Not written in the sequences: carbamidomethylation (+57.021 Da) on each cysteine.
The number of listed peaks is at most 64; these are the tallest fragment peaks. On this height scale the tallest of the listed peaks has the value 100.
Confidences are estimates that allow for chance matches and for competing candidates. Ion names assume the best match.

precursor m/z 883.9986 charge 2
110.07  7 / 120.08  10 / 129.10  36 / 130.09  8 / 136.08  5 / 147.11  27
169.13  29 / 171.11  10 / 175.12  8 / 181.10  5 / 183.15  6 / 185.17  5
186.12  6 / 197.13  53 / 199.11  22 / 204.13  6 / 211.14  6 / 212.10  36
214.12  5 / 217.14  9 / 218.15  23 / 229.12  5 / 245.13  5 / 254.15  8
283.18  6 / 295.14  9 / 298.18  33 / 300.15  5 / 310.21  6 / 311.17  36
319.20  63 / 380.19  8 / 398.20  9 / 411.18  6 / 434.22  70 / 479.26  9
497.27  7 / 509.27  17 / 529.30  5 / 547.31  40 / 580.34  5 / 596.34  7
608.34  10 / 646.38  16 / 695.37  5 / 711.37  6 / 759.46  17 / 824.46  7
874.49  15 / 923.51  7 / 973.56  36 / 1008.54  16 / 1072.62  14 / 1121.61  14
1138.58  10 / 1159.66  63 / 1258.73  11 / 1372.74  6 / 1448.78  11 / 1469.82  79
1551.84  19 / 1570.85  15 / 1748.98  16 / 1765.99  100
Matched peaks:
147.11 → y1 +K
218.15 → y2 +A
319.20 → y3 +T
434.22 → y4 +N(deam)
547.31 → y5 +I
646.38 → y6 +V
759.46 → y7 +L
874.49 → y8 +D
973.56 → y9 +V
1072.62 → y10 +V
1159.66 → y11 +S
580.34 → y11^2+
1258.73 → y12 +V
1469.82 → y14 +PN
197.13 → b2 +VP
298.18 → b3 +T
509.27 → b5 +PN
608.34 → b6 +V
695.37 → b7 +S
1008.54 → b10 +VVD
1121.61 → b11 +L
129.10 → y1-H2O
130.09 → y1-NH3
529.30 → y5-H2O
169.13 → a2
171.11 → int. PT-CO
181.10 → int. PT-H2O
186.12 → int. NV-CO
199.11 → int. PT
212.10 → int. PN
214.12 → int. NV
229.12 → int. DL
311.17 → int. PNV
398.20 → int. PNVS
497.27 → int. PNVSV
596.34 → int. PNVSVV
Putative IDs:
* VPTPNVSVVDLVIN(deam)TAK	0.99
Formula: C79H135N19O26
Calculated mass: 1765.9826 Da
Error: +0.0 ppm
Matched intensity: 73%
Cleavages seen: 14 of 16
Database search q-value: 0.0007
Source protein: Glyceraldehyde-3-phosphate dehydrogenase (LOC100829538, A0A0Q3LKL4)
Position in protein: 316-332
Organism: Brachypodium distachyon
Neutral mass: 1765.983 Da

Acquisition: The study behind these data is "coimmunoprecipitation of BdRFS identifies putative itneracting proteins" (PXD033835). Taxon: Brachypodium distachyon. Recorded for this sample: material: leaf; health: healthy; extract: co-immunoprecipitation eluate, in-gel trypsin digest. enzyme=trypsin. The spectra were recorded on Q Exactive HF. The software merged each recognised isotope cluster into one peak at charge 1.